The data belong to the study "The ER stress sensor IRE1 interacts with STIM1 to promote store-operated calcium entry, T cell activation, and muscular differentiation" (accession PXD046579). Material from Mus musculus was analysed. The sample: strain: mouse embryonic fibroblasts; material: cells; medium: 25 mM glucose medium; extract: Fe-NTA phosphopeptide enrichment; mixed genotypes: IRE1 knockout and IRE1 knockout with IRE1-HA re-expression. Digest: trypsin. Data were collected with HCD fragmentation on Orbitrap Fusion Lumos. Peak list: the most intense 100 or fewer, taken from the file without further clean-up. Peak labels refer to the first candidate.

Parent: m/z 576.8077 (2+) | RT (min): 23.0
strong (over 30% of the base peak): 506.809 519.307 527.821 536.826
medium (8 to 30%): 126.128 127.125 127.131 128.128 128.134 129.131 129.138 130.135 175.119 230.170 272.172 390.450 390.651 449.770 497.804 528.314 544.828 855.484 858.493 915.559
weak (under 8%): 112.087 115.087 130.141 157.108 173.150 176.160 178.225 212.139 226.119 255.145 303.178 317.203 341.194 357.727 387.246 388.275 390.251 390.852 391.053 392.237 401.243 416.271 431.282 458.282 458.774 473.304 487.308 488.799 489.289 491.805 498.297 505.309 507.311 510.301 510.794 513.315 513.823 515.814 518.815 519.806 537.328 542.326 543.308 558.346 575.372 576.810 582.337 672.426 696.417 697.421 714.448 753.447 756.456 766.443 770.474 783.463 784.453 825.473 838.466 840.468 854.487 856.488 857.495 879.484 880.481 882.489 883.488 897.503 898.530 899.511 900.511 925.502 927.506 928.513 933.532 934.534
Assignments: {"175.119": "y1 +R", "272.172": "y2 +P", "317.203": "b1 +[+229.1629]-S", "416.271": "b2 +V", "487.308": "b3 +A", "558.346": "b4 +A", "714.448": "b5 +R", "357.727": "b5++", "157.108": "y1-H2O", "255.145": "y2-NH3", "341.194": "y3-H3PO4", "697.421": "b5-NH3", "783.463": "b6-H3PO4", "392.237": "b6-H3PO4++", "388.275": "a2", "527.821": "parent-H3PO4++", "576.810": "parent++", "112.087": "imm. R-NH3", "230.170": "intact tag", "126.128": "reporter", "127.125": "reporter", "127.131": "reporter", "128.128": "reporter", "128.134": "reporter", "129.131": "reporter", "129.138": "reporter", "130.135": "reporter", "130.141": "reporter"}
Rank 1: [+229.1629]-SVAARS[+79.9663]PR
How sure: 99%
Modified residues: a TMT 6/10/11-plex tag on the N-terminus and phosphorylation on S6 | Precursor error: -0.6 ppm | Share of listed intensity explained: 37% | Bond coverage: 7 of 7 | Taxon: Mus musculus | Order not fixed by the main ion series: none